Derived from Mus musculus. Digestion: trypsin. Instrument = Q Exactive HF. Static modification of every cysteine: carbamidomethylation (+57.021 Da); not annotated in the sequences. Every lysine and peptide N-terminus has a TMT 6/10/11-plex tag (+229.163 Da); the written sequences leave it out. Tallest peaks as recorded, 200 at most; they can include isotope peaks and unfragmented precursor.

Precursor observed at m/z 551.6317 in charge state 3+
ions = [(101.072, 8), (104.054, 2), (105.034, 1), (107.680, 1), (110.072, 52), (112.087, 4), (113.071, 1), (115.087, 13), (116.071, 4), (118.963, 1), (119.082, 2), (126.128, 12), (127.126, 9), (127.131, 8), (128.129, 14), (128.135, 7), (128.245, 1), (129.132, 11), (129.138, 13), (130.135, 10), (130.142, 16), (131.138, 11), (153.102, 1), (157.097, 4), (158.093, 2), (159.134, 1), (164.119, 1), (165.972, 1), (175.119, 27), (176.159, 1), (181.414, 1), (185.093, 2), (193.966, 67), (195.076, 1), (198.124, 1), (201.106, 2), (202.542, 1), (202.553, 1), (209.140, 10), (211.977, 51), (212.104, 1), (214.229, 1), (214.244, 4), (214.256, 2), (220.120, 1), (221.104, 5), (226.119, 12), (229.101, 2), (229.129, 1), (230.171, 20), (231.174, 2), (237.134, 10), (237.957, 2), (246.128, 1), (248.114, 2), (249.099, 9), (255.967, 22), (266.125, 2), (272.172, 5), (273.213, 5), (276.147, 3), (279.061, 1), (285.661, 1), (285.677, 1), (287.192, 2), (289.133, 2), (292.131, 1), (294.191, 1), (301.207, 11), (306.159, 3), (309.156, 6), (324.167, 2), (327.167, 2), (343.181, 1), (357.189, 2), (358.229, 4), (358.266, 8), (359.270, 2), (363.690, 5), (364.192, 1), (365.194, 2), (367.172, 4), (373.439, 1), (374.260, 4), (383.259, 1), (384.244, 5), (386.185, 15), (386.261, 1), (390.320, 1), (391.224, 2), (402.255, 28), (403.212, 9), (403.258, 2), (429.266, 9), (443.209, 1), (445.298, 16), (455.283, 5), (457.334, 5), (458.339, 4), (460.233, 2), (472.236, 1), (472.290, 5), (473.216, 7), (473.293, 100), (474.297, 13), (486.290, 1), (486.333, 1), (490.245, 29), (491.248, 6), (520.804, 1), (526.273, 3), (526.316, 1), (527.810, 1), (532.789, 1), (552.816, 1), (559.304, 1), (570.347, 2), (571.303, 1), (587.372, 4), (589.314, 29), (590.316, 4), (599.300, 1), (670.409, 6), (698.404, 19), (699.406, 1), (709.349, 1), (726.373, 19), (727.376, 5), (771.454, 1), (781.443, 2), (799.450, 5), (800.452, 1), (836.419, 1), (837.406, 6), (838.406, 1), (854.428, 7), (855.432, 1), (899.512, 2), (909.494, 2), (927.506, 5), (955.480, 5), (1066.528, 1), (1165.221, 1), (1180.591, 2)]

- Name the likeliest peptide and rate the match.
  ATAPQTQHVSPMR
Probability correct: 99%

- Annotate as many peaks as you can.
  b3 = 473.293 | imm H = 110.072 | y4 = 490.245 | y5 = 589.314 | b2 = 402.255 | y1 = 175.119 | tag ion = 230.171 | b5 = 698.404 | y6 = 726.373 | reporter ion = 130.142 | a3 = 445.298 | y3-NH3 = 386.185 | reporter ion = 128.129 | b3 isotope = 474.297 | reporter ion = 129.138 | internal PQ = 226.119 | reporter ion = 126.128 | reporter ion = 129.132 | reporter ion = 131.138 | b1 = 301.207 | reporter ion = 130.135 | internal HV-CO = 209.140 | internal HV = 237.134 | y3 = 403.212 | reporter ion = 127.126 | reporter ion = 127.131 | imm Q = 101.072 | reporter ion = 128.135 | y7 = 854.428 | y4-NH3 = 473.216 | internal PQT-H2O = 309.156 | y4 isotope = 491.248 | y7-NH3 = 837.406 | a5 = 670.409 | a1 = 273.213 | b2-H2O = 384.244 | y8 = 955.480 | b7 = 927.506 | y6++ = 363.690 | y6 isotope = 727.376 | b3-H2O = 455.283 | b6 = 799.450 | imm R-NH3 = 112.087 | y5 isotope = 590.316 | internal TQH = 367.172 | a2 = 374.260 | internal SP-CO = 157.097 | y2 = 306.159 | y10 = 1180.591 | b4 = 570.347 | b6-H2O = 781.443 | b2 isotope = 403.258 | y1-NH3 = 158.093 | y2-NH3 = 289.133 | internal HVS = 324.167 | internal SP = 185.093 | imm M = 104.054 | internal PM-CO = 201.106 | internal PQT = 327.167 | internal QHV = 365.194 | b7-H2O = 909.494 | a7 = 899.512 | internal QH = 266.125 | internal PM = 229.101 | tag ion isotope = 231.174 | a6 = 771.454 | b8++ = 532.789 | b5 isotope = 699.406 | y7 isotope = 855.432 | y5-H2O = 571.303 | b6 isotope = 800.452 | y4-H2O = 472.236 | y7-H2O = 836.419 | y6-NH3 = 709.349 | y7-NH3 isotope = 838.406 | y6++ isotope = 364.192 | internal PQ-CO = 198.124

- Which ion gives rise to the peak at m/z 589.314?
  m/z 589.314 is assigned as y5, that is, the last 5 residues (VSPMR), charge 1+.

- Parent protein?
  Elongation factor 1-delta (Eef1d, P57776), residues 124 to 136.

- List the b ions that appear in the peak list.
  b1, b2, b3, b4, b5, b6, b7 and b8.